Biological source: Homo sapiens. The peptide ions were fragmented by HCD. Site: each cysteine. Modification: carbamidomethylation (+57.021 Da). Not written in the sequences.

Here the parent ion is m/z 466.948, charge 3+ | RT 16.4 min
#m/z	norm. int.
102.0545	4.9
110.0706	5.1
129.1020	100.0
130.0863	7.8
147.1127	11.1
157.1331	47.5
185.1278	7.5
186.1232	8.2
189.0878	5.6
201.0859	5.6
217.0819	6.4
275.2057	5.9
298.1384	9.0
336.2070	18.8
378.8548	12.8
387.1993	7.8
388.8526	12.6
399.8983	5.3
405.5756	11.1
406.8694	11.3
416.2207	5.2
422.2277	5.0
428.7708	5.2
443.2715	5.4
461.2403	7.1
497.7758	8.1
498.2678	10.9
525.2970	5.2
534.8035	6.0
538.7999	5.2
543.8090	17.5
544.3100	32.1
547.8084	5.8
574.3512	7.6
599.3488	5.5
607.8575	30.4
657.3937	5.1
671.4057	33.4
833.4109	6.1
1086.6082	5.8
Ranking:
1. AIKTEGKPAEVKK: 0.99
Calculated monoisotopic mass: 1397.8242 Da | Intensity explained: 70% | Species: Homo sapiens | Neutral mass: 1397.822 Da | Order not shown by the fragments: T4-E5, G6-K7, A9-V11
Matched peaks: 147.1127 = y_1, 275.2057 = y_2, 574.3512 = y_5, 671.4057 = y_6, 336.2070 = y_6^2, 428.7708 = y_8^2, 1086.6082 = y_10, 543.8090 = y_10^2, 607.8575 = y_11^2, 405.5756 = y_11^3, 443.2715 = y_12^3, 185.1278 = b_2, 129.1020 = y_1-18, 130.0863 = y_1-17, 534.8035 = y_10-18^2, 599.3488 = y_11-17^2, 525.2970 = b_5-18, 157.1331 = a_2, 186.1232 = internal-GK, 201.0859 = internal-AE, 298.1384 = internal-PAE, 102.0545 = Imm-E